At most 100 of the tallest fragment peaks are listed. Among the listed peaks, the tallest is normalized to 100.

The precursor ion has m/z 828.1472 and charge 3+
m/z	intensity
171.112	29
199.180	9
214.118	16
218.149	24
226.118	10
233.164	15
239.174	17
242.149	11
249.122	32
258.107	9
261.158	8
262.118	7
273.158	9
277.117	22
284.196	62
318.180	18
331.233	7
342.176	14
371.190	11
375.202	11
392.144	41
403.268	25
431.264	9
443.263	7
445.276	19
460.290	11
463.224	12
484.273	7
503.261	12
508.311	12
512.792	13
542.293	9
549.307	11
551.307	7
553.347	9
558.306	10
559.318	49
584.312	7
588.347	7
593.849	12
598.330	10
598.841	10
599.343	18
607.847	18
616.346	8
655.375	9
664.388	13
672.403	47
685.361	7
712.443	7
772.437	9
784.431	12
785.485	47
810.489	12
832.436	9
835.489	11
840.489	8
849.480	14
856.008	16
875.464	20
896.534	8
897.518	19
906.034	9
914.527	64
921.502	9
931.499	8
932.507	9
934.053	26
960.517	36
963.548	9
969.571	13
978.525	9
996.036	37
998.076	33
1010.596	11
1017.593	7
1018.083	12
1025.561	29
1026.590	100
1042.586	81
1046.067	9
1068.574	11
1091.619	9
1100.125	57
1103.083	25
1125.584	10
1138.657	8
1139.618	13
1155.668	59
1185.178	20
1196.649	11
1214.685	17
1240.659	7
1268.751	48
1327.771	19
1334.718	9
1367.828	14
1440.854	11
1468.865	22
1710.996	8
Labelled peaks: 218.149: y_2 | 331.233: y_3 | 445.276: y_4 | 559.318: y_5 | 672.403: y_6 | 785.485: y_7 | 914.527: y_8 | 1042.586: y_9 | 1155.668: y_10 | 1268.751: y_11 | 1367.828: y_12 | 1468.865: y_13 | 1710.996: y_15 | 856.008: y_15(2+) | 934.053: y_17(2+) | 969.571: y_18(2+) | 998.076: y_19(2+) | 1026.590: y_20(2+) | 1100.125: y_21(2+) | 1185.178: y_23(2+) | 171.112: b_2 | 284.196: b_3 | 431.264: b_4 | 616.346: b_7 | 772.437: b_9 | 1214.685: b_13 | 607.847: b_13(2+) | 1327.771: b_14 | 664.388: b_14(2+) | 1440.854: b_15 | 849.480: b_17(2+) | 542.293: y_5-NH3 | 655.375: y_6-NH3 | 1025.561: y_9-NH3 | 512.792: y_9-H2O(2+) | 1017.593: y_20-H2O(2+) | 1018.083: y_20-NH3(2+) | 1091.619: y_21-NH3(2+) | 598.330: b_7-H2O | 549.307: b_12-H2O(2+) | 598.841: b_13-H2O(2+) | 403.268: a_4 | 588.347: a_7 | 214.118: GVG internal | 233.164: LF-CO internal | 242.149: IQ internal | 258.107: QE internal | 261.158: LF internal | 262.118: FGG internal | 318.180: GLF internal | 342.176: INN internal | 371.190: IQE internal | 375.202: GLFG internal | 443.263: VGK[+57.0215]T internal | 484.273: LIQE internal
Call: IGLFGGAGVGK[+57.0215]TVLIQELINNIAK
How sure: 75%

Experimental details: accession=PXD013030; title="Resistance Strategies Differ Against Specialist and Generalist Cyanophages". Sample conditions: organism: Synechococcus; treatment: cyanophage infection. Peptides were generated by digestion with trypsin. Setup: Q Exactive, HCD.